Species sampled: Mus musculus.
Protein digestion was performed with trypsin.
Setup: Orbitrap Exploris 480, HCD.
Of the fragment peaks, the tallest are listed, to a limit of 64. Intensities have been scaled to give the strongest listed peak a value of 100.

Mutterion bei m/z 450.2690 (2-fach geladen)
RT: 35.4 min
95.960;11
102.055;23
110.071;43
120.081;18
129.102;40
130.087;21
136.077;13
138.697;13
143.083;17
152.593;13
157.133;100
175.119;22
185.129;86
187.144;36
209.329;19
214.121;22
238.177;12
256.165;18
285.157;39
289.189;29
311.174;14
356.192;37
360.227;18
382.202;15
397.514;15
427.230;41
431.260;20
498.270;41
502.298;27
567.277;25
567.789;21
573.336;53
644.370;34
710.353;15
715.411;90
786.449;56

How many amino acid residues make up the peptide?
Residue count: 11.

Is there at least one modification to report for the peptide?
Modifications to report: none.

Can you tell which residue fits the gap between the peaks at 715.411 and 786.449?
The distance between the peaks is 71.038, which fits the residue mass of alanine (A), 71.037.

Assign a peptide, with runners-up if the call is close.
1. IAAAAAAAAAK | 99%

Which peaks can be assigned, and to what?
y(1)-H2O 129.102, y(1)-NH3 130.087, int AA 143.083, a(2) 157.133, b(2) 185.129, b(3) 256.165, int AAAA 285.157, y(3) 289.189, y(4) 360.227, y(5) 431.260, y(6) 502.298, y(7) 573.336, y(8) 644.370, y(9) 715.411, y(10) 786.449

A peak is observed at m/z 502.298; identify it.
The m/z 502.298 peak is y(6), meaning the last 6 residues (AAAAAK), charge 1+.

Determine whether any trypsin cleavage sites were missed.
There are none.

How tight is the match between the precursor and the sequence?
The calculated value is m/z 450.2691, and the resulting error is -0.2 ppm.

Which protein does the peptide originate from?
Large ribosomal subunit protein eL14 (Rpl14, Q9CR57), residues 150 to 160.